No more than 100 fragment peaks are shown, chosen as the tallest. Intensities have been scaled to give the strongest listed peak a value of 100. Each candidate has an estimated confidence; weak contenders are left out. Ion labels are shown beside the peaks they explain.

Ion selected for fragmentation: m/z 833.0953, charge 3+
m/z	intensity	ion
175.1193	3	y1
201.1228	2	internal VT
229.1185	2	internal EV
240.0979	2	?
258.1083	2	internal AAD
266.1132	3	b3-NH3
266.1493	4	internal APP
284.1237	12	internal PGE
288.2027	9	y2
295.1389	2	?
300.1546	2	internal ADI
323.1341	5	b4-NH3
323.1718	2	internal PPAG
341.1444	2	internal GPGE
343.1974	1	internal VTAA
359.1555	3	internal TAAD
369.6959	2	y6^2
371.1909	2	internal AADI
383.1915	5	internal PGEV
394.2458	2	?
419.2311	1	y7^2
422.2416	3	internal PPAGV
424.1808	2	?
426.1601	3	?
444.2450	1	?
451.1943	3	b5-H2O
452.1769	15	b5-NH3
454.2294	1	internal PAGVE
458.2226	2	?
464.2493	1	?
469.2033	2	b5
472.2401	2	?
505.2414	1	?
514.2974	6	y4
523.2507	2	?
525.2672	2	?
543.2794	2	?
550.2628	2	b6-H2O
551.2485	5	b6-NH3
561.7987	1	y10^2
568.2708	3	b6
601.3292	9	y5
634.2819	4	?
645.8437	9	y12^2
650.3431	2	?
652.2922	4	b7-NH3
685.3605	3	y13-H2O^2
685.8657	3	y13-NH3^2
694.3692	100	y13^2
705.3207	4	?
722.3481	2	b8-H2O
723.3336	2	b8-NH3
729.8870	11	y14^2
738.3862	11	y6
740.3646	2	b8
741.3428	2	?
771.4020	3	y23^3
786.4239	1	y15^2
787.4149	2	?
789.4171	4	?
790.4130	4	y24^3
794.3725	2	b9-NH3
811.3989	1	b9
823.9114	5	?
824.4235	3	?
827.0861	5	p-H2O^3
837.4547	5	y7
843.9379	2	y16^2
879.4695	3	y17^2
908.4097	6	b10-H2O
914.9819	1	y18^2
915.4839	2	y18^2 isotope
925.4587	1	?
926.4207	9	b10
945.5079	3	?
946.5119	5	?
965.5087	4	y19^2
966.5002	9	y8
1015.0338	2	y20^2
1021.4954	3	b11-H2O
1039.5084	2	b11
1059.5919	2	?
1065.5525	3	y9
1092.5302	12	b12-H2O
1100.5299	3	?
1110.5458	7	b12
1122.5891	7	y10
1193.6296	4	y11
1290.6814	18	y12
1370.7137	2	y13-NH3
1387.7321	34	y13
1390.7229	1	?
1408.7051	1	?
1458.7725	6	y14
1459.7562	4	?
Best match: QGPGEVTAADIAPPAGVEVHSPELR, probability 99%
Mods: none | Elemental formula: C108H173N31O37 | Theoretical neutral mass: 2496.2609 Da | Matched intensity: 86% | Bonds covered: 21 of 24 | Protein match: DNA-directed RNA polymerase subunit alpha (rpoA, Q0RRP3) | Location: 100-124 | Observed mass: 2496.264 Da | Stretches of unproven order: P3-E5, P22-E23

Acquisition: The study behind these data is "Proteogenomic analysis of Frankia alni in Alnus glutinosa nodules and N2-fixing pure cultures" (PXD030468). The analysed material came from Frankia alni. Experimental condition: strain: ACN14a. The protease used was trypsin. Data acquired on Q Exactive HF.